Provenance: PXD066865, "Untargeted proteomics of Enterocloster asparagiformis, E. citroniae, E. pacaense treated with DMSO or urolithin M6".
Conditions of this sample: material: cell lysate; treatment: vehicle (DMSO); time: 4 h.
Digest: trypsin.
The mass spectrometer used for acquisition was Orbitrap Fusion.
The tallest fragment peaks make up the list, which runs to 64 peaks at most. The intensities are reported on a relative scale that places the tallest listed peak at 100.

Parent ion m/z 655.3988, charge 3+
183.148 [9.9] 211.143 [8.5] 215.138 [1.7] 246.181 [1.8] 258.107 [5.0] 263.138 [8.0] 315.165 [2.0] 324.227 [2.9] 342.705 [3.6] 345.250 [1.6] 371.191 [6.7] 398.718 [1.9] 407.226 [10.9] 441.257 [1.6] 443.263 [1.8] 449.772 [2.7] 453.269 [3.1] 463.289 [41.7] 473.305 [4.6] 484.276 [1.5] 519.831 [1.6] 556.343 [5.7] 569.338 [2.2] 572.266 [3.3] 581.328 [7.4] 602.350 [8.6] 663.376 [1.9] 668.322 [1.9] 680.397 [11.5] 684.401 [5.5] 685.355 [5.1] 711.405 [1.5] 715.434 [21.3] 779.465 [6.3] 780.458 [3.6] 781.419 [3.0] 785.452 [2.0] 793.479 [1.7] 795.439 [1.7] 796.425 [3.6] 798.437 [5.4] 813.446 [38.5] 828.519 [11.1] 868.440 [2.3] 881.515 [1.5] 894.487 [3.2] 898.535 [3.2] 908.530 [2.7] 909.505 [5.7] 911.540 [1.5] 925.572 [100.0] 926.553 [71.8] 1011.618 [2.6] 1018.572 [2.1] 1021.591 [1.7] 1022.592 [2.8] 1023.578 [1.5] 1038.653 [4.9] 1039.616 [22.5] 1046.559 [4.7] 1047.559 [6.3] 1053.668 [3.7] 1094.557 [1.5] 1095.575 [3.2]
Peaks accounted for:
ion	m/z
y2 +VK	246.181
y3 +V	345.250
y4 +Q	473.305
y5 +E	602.350
y6 +L	715.434
y7 +L	828.519
y8 +P	925.572
y8++	463.289
y9 +L	1038.653
y9++	519.831
b4	443.263
b5 +I	556.343
b6 +Q	684.401
b6++	342.705
b7 +E	813.446
b7++	407.226
b9 +LL	1039.616
b7-H2O	795.439
b7-NH3	796.425
b7-NH3++	398.718
b8-NH3	909.505
b9-NH3	1022.592
a7	785.452
a9	1011.618
internal LP-CO	183.148
internal LP	211.143
internal QE	258.107
internal ISN	315.165
internal LLP	324.227
internal IQE	371.191
internal ELLP	453.269
internal IQEL	484.276
internal PLLEQ	581.328
internal PLLEQV	680.397
Leading candidate: KISNIQELLPLLEQVVK, high
Elemental formula: C90H158N22O26
Monoisotopic mass: 1963.1718 Da
Precursor mass error: +1.4 ppm
Share of listed intensity explained: 69%
Cleavages seen: 12 of 16
From protein: Chaperonin GroEL (groL, A0ABV1DBK4)
Location: 224-240